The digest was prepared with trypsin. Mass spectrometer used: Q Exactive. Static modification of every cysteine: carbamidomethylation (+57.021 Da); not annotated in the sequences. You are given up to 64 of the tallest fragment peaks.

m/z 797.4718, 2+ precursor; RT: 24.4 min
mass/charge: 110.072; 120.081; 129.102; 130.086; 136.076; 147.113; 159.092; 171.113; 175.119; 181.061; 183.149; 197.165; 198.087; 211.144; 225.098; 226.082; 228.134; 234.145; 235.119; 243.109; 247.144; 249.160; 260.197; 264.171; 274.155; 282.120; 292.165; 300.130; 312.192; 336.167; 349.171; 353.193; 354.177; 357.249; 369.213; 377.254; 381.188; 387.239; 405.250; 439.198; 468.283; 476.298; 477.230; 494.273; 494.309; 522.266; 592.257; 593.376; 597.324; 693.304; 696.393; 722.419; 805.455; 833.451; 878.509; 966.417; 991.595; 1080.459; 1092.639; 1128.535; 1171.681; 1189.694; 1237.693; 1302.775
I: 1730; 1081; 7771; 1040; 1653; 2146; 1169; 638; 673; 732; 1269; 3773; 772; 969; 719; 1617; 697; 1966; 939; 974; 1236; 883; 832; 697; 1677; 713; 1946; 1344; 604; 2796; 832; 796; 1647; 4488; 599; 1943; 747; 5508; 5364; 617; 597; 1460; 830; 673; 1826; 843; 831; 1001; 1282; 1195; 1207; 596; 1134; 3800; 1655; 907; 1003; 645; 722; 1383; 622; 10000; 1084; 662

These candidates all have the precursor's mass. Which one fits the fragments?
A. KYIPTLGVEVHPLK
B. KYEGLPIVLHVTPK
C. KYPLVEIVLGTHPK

Answer: A

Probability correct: 0.99
Annotation:
y(1) 147.113
y(2) 260.197
y(3) 357.249
y(4) 494.309
y(5) 593.376
y(6) 722.419
y(8) 878.509
y(9) 991.595
y(10) 1092.639
y(11) 1189.694
y(12) 1302.775
b(2) 292.165
b(3) 405.250
b(11) 1237.693
y(1)-H2O 129.102
y(1)-NH3 130.086
y(4)-H2O 476.298
y(11)-H2O 1171.681
b(2)-H2O 274.155
a(2) 264.171
a(3) 377.254
int LG 171.113
int IP-CO 183.149
int IP 211.144
int HP 235.119
int IPT 312.192
int PTLG 369.213
int PTLGV 468.283
int PTLGVE 597.324
immonium H 110.072
immonium Y 136.076